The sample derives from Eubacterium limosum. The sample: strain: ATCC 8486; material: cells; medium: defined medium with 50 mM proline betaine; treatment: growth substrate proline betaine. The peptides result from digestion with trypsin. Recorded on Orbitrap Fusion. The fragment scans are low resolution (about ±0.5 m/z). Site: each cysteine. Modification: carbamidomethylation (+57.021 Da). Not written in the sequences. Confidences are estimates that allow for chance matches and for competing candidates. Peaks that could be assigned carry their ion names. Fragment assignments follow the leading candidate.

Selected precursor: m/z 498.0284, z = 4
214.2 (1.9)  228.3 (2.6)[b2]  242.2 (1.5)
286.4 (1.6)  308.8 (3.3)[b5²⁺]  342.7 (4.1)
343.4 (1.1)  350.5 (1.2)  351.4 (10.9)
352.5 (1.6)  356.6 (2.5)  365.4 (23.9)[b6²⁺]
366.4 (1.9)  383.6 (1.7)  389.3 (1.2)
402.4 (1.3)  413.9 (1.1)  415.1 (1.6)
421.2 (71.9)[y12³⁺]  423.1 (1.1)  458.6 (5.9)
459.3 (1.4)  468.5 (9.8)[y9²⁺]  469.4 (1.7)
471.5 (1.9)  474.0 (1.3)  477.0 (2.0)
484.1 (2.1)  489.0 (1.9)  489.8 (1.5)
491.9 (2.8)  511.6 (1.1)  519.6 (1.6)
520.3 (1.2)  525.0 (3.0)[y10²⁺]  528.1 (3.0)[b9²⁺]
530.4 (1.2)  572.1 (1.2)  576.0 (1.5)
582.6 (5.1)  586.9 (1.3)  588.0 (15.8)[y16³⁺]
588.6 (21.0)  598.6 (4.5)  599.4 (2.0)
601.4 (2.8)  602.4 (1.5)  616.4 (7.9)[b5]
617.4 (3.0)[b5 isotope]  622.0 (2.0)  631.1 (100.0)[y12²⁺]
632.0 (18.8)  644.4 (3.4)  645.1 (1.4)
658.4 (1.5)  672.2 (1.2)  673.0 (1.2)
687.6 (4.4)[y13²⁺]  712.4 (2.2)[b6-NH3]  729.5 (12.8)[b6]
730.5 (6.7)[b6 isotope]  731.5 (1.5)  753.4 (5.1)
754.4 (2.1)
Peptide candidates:
1) VKPYQIPDLGIAHVPEGR - 0.99
PTMs: none | Elemental formula: C91H145N25O25 | Calculated monoisotopic mass: 1988.0843 Da | Explained intensity: 65%